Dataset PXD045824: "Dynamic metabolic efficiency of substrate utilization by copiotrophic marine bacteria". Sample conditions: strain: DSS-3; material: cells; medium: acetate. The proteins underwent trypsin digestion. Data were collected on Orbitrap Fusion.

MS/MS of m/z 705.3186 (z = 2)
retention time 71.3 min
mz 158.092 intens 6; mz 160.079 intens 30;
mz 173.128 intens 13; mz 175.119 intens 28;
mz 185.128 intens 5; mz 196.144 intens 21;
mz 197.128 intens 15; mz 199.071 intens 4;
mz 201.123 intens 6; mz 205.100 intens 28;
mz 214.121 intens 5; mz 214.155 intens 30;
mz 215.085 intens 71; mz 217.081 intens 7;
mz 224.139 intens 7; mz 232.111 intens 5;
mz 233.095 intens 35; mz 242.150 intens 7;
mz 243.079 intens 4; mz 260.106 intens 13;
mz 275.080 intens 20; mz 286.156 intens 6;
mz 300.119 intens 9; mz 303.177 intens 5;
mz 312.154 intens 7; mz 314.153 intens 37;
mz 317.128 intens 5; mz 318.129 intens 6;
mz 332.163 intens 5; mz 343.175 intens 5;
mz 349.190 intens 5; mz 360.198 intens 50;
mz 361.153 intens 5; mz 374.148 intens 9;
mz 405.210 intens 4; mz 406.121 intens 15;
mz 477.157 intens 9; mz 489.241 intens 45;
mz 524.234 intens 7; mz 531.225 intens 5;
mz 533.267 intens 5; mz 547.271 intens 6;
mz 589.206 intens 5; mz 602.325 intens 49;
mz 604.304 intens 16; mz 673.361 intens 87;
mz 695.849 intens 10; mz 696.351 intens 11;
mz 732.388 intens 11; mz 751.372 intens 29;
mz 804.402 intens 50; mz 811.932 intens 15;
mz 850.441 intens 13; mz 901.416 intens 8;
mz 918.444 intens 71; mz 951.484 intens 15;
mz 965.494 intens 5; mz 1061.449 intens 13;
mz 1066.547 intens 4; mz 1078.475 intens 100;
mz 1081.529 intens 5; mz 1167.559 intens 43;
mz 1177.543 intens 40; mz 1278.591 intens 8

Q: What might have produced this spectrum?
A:
  MTVC(cam)NMAIEGGAR - 99%

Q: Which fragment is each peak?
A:
158.092	y1-NH3
173.128	int. TV-CO
175.119	y1
185.128	int. AI
201.123	int. TV
205.100	a2
215.085	b2-H2O
232.111	int. VC(cam)-CO
233.095	b2
260.106	int. VC(cam)
275.080	int. C(cam)N
303.177	y3
314.153	b3-H2O
317.128	int. NMA
332.163	b3
343.175	y4-NH3
360.198	y4
361.153	int. TVC(cam)
374.148	int. VC(cam)N
406.121	int. C(cam)NM
477.157	int. C(cam)NMA
489.241	y5
531.225	y10-NH3++
589.206	b5-NH3
602.325	y6
673.361	y7
804.402	y8
901.416	y9-NH3
918.444	y9
1061.449	y10-NH3
1078.475	y10
1177.543	y11
1278.591	y12

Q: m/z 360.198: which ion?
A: The m/z 360.198 peak is y4, meaning the last 4 residues (GGAR), charge 1+.

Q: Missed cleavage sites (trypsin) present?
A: Zero.